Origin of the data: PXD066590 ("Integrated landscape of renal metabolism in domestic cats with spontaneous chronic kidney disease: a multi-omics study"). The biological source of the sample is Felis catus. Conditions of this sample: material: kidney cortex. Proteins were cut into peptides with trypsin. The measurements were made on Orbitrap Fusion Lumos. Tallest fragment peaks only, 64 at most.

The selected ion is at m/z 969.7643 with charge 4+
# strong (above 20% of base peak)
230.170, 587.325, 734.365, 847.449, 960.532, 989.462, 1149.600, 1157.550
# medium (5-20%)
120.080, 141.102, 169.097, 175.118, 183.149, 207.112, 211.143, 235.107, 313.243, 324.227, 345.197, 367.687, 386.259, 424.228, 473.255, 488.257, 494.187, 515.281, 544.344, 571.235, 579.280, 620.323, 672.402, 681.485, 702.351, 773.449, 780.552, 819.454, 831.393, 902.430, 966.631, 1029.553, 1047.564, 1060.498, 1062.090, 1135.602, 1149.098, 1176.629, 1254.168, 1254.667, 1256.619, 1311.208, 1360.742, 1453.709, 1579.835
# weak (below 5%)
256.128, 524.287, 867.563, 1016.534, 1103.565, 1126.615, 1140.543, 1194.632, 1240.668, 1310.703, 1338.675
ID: (tmt)-DQFNLISFSGDATQWK(tmt)PLLVPASAEDVNQAR
How sure: confident
Other contenders: none found
Formula: C168[13C]8H273N43[15N]2O53
Calculated monoisotopic mass: 3875.0259 Da
Mass error: +0.6 ppm
Bonds covered: 23 of 30
Taxon: Felis catus
Residues the ladder does not order: S9-G10, A12-Q14, W15-K16, P17-L18, N28-A30
Ions assigned: 175.118 [y1], 488.257 [y4], 587.325 [y5], 702.351 [y6], 831.393 [y7], 902.430 [y8], 989.462 [y9], 1060.498 [y10], 1157.550 [y11], 579.280 [y11++], 1256.619 [y12], 1579.835 [y15], 1062.090 [y17++], 345.197 [b1], 473.255 [b2], 620.323 [b3], 734.365 [b4], 847.449 [b5], 960.532 [b6], 1047.564 [b7], 1194.632 [b8], 1338.675 [b10], 1453.709 [b11], 1149.098 [b16++], 1254.168 [b18++], 1310.703 [b19++], 1029.553 [b7-H2O], 819.454 [a5], 141.102 [internal-PA-CO], 169.097 [internal-PA], 183.149 [internal-PL-CO], 207.112 [internal-SF-CO], 211.143 [internal-PL], 235.107 [internal-SF], 256.128 [internal-PAS], 324.227 [internal-PLL], 544.344 [internal-WK(tmt)], 571.235 [internal-PASAED], 672.402 [internal-QWK(tmt)], 681.485 [internal-K(tmt)PLL], 773.449 [internal-TQWK(tmt)], 120.080 [Imm-F], 230.170 [tag ion], 1149.600 [b16++ isotope], 1254.667 [b18++ isotope], 1311.208 [b19++ isotope]